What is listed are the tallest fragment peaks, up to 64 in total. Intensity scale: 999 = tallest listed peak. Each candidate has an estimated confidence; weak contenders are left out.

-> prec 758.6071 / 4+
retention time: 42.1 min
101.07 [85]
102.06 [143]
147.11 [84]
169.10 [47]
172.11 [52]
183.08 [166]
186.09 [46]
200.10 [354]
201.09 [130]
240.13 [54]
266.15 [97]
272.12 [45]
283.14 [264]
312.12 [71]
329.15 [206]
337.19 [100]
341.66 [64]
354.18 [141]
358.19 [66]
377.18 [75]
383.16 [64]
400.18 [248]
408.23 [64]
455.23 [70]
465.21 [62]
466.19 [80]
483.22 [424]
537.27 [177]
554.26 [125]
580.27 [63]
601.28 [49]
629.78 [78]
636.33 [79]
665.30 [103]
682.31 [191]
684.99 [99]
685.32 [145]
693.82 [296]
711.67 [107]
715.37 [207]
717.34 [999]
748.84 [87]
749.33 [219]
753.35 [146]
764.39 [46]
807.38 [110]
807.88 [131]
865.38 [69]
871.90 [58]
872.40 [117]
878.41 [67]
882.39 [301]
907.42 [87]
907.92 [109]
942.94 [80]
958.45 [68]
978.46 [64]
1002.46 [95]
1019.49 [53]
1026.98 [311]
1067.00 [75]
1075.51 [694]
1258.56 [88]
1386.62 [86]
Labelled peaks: 101.07 = Q immonium, 102.06 = E immonium, 147.11 = y1, 169.10 = internal AP, 172.11 = a2, 183.08 = b2-NH3, 186.09 = internal GQ, 200.10 = b2, 201.09 = internal EA, 240.13 = internal PAA, 266.15 = internal PPA, 272.12 = internal AAE, 283.14 = internal PGQ, 312.12 = b3-NH3, 329.15 = b3, 337.19 = internal PPAA, 354.18 = internal APGQ, 358.19 = y6(2+), 383.16 = b4-NH3, 400.18 = b4, 408.23 = internal PPAAA, 483.22 = internal PGQAE, 537.27 = internal PPAAAE, 554.26 = b6, 580.27 = internal PGQAEP, 601.28 = y10(2+), 629.78 = y11(2+), 665.30 = y12(2+), 682.31 = b7, 684.99 = y20(3+), 685.32 = y20(3+) 13C, 693.82 = y13(2+), 715.37 = y6, 717.34 = y21(3+), 748.84 = y14-H2O(2+), 749.33 = y14-NH3(2+), 753.35 = b8, 807.38 = y15(2+), 807.88 = y15(2+) 13C, 871.90 = y16(2+), 872.40 = y16(2+) 13C, 882.39 = b9, 907.42 = y17(2+), 907.92 = y17(2+) 13C, 942.94 = y18(2+), 958.45 = y8, 978.46 = y19(2+), 1026.98 = y20(2+), 1067.00 = y21-NH3(2+), 1075.51 = y21(2+), 1258.56 = y11, 1386.62 = y13
Possible identities: {"AQEAPGQAEPPAAAEVQGAGNENEPREADK": "confident"}
Modifications: none; Elemental formula: C124H195N39O50; Theoretical neutral mass: 3030.3915 Da; Precursor error: +2.6 ppm; Explained intensity: 91%; Source protein: Na(+)/H(+) exchange regulatory cofactor NHE-RF1 (NHERF1, O14745); Organism: Homo sapiens; Neutral mass: 3030.399 Da; Order not fixed by the main ion series: A1-Q2, P5-G6, V16-Q17, N21-E22, N23-E24, P25-D29

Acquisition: The specimen is from Homo sapiens. Recorded for this sample: method: Q Exactive, LC-MS/MS. The digest was prepared with trypsin. These are HCD spectra.